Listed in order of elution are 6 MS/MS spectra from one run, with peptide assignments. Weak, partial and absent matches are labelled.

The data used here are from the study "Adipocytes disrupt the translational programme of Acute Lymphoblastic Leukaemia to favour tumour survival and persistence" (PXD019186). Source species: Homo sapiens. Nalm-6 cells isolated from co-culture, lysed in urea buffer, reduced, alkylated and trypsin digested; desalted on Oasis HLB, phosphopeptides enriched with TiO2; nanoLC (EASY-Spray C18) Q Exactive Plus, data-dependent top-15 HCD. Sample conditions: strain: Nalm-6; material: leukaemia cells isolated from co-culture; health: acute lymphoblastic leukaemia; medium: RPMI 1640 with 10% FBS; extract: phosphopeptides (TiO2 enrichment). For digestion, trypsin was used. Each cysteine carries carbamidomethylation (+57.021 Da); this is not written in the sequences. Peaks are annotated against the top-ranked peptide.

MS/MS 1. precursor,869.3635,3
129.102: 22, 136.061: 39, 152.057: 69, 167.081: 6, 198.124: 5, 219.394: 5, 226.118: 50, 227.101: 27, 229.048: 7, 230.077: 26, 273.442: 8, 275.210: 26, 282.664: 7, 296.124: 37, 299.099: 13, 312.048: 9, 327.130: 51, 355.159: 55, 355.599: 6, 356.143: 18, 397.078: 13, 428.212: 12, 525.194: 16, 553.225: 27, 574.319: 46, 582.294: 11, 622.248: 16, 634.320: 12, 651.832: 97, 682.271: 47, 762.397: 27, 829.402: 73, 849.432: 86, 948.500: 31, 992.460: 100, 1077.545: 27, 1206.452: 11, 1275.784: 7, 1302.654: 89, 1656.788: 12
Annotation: y2 +KK at 275.21, y5 +PSD at 574.32, y7 +ST at 762.40, y8 +S at 849.43, y9 +V at 948.50, y10 +E at 1077.55, y12 +PQ at 1302.65, y12++ at 651.83, y15++ +PEE at 829.40, y18++ +PND at 992.46, b2 +DN at 230.08, b3 +S(ph) at 397.08, y1-H2O at 129.10, b3-H3PO4 at 299.10, b5-H3PO4 at 525.19, b6-H3PO4 at 622.25, b11-H3PO4 at 1206.45, int PQ-CO at 198.12, int PQ at 226.12, int PE at 227.10, int PND at 327.13, int EPQ at 355.16, int PEE at 356.14, int PSDK at 428.21, int PEPND at 553.23, int PNDPEE at 682.27
Leading candidate: DNS(ph)PEPNDPEEPQEVSSTPSDKK
Assignment confidence: 99%
Calculated monoisotopic mass: 2605.0705 Da; Precursor error: -0.7 ppm

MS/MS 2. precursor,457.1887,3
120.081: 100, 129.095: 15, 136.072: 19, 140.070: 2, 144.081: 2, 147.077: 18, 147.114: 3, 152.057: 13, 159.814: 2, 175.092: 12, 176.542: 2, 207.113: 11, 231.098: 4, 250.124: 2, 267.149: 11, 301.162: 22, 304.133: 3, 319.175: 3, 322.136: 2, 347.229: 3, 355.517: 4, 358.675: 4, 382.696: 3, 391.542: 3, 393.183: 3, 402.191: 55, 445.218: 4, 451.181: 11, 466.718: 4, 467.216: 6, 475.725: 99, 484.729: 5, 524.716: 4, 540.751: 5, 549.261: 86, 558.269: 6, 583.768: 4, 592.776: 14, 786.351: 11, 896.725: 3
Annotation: y3 +GSR at 319.18, y8++ at 451.18, y9++ +F at 524.72, b3 +SSF at 322.14, y3-H2O at 301.16, y5-H3PO4 at 445.22, y7-H3PO4++ at 358.68, y8-H3PO4++ at 402.19, y9-H3PO4++ at 475.73, y10-H3PO4++ at 549.26, y11-H3PO4++ at 592.78, b3-H2O at 304.13, a2 at 147.08, F immonium at 120.08
Leading candidate: SSFFSDRGS(ph)GSR
Assignment confidence: 80%
Competing matches: SSFFSDRGSGS(ph)R [20%]

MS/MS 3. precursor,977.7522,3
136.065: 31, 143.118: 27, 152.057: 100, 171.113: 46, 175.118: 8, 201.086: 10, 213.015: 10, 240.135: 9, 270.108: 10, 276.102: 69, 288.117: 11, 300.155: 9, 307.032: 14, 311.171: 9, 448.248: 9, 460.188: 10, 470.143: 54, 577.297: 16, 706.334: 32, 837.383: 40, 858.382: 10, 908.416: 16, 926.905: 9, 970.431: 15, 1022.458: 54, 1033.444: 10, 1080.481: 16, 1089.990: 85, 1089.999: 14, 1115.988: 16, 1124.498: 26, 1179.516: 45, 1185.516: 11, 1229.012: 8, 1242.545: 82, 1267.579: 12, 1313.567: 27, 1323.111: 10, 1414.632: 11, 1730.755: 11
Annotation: y1 +R at 175.12, y4 +SVS at 448.25, y5 +E at 577.30, y6 +E at 706.33, y7 +M at 837.38, y8 +A at 908.42, y9 +N at 1022.46, y10 +Y at 1185.52, y11 +G at 1242.55, y12 +A at 1313.57, y13 +T at 1414.63, y18++ at 970.43, y21++ +PAA at 1089.99, b2 +VA at 171.11, b3 +E at 300.16, y22-H3PO4++ at 1124.50, y23-NH3++ at 1229.01, y25-H3PO4++ at 1267.58, a2 at 143.12, int AE at 201.09, int PAA at 240.14, int AES-H2O at 270.11, int AES at 288.12, int PAAA at 311.17
Leading candidate: VAESAQS(ph)PAAAHTTDTAGYNAMEESVSR
Assignment confidence: 98%
Calculated monoisotopic mass: 2930.2390 Da; Precursor error: -1.4 ppm

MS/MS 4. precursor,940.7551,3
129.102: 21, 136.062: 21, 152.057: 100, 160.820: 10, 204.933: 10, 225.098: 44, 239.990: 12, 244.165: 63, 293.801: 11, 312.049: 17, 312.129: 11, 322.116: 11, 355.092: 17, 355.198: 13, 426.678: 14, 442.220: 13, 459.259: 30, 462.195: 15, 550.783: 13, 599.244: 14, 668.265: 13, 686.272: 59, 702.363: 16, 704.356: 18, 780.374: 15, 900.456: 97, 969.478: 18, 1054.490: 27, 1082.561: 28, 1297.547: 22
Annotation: y2 +PK at 244.17, y4 +SQ at 459.26, y6 +GW at 702.36, y8 +PT at 900.46, b2 +SH at 225.10, b3 +S at 312.13, b6 +ESA at 599.24, b7 +S at 686.27, b11 at 1054.49, y1-H2O at 129.10, y3-NH3 at 355.20, y8-NH3++ at 442.22, y9-H3PO4 at 969.48, y10-H3PO4 at 1082.56, y13-H3PO4++ at 704.36, b7-H2O at 668.27, b9-H2O++ at 426.68, b10-H2O++ at 462.20, b14-H2O at 1297.55
Leading candidate: SHSESASPSALSSSPNNLS(ph)PTGWSQPK
Assignment confidence: 90%
Calculated monoisotopic mass: 2819.2399 Da; Precursor error: +1.2 ppm

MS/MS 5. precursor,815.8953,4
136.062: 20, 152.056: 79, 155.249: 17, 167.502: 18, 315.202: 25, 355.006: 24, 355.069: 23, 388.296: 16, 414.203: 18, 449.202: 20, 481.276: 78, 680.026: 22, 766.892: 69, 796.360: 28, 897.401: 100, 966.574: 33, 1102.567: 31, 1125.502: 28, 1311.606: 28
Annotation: y3 +PAK at 315.20, b7 at 796.36, b8 +T at 897.40, b8++ at 449.20, b10 +LD at 1125.50, b12 +EG at 1311.61, y5-H3PO4 at 481.28
Leading candidate: RPTPNDDTLDEGVGLVHSNIATEHIPS(ph)PAK
Assignment confidence: 60%
Competing matches: anything else [40%]

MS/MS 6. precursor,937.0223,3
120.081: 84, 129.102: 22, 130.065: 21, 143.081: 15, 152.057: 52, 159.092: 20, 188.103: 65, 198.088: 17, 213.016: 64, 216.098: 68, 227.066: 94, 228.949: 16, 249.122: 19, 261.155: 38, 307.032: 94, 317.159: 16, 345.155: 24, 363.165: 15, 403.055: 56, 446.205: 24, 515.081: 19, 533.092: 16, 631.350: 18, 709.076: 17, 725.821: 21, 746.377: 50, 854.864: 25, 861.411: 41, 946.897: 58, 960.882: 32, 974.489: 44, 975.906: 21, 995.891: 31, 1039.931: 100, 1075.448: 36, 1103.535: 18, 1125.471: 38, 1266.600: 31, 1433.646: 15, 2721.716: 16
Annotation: y2 +NK at 261.16, y5 +RDV at 631.35, y6 +D at 746.38, y7 +D at 861.41, y8 +I at 974.49, y9 +E at 1103.54, y10 +Y at 1266.60, b2 +NT at 216.10, b3 +F at 363.17, y1-H2O at 129.10, y12-H3PO4++ at 725.82, y14-H3PO4++ at 854.86, y16-H3PO4++ at 995.89, b2-H2O at 198.09, b3-H2O at 345.16, b4-H2O at 446.21, a2 at 188.10, int TF at 249.12, F immonium at 120.08, W immonium at 159.09
Leading candidate: NTFTAWS(ph)DEES(ph)DYEIDDRDVNK
Assignment confidence: 98%
Calculated monoisotopic mass: 2808.0477 Da; Precursor error: -0.9 ppm